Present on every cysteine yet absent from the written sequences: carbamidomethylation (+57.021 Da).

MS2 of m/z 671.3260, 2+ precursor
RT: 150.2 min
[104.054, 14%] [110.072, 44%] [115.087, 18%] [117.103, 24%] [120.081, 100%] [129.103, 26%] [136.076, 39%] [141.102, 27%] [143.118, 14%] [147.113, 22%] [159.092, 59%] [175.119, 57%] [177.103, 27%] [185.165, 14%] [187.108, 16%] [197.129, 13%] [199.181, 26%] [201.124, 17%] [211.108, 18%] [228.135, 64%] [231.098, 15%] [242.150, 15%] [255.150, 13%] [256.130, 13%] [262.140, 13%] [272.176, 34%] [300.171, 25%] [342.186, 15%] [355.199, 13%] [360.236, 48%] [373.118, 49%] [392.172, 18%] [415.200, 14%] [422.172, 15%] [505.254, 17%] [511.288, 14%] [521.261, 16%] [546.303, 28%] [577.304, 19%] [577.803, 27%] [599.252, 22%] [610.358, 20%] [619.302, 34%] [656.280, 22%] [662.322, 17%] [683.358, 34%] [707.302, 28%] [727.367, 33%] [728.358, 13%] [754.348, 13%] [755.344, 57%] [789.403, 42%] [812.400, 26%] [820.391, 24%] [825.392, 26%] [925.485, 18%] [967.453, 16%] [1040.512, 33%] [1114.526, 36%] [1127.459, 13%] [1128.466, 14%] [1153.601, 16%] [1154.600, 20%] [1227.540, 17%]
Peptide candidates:
#1 VQFFLGDLCN(+0.98)K 99%
Mods: deamidation on N10 | Calculated mass: 1340.6435 Da | Explained intensity: 25% | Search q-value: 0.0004 | Species: Gallus gallus | Neutral mass: 1340.637 Da | Order not shown by the fragments: V1-Q2, G6-L8
Fragment annotation: y1 at 147.11, y2 at 262.14, y3 at 422.17, y6 at 707.30, y7 at 820.39, y8 at 967.45, y9 at 1114.53, b2 at 228.14, y1-H2O at 129.10, b2-NH3 at 211.11, b7-H2O at 789.40, prec-H2O²⁺ at 662.32, immonium F at 120.08

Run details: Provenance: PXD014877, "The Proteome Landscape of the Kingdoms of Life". Conditions of this sample: organism: Gallus gallus; fraction: high-pH fraction 7. The proteins were cleaved with trypsin. Spectra from Q Exactive, fragmentation method HCD.